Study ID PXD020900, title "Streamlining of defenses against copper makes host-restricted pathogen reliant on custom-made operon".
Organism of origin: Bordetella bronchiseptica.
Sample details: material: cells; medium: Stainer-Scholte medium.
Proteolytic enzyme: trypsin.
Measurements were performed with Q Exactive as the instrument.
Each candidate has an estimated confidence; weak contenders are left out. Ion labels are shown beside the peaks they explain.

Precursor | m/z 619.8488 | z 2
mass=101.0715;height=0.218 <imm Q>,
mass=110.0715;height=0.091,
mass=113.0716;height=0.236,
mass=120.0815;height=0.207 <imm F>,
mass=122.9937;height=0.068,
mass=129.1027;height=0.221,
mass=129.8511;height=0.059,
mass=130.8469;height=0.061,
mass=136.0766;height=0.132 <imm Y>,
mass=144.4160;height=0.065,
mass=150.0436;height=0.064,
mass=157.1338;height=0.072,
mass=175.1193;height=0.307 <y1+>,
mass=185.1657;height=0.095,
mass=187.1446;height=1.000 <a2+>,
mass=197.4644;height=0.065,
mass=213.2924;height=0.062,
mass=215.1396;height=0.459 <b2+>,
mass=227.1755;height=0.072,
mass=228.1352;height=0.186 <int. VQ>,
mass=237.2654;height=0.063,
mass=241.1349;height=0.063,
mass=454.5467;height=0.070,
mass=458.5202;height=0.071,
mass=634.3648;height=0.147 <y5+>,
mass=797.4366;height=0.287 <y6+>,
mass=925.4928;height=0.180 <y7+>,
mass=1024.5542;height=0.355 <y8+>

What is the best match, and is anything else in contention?
- TIVQYLQFAR | almost certain, 99%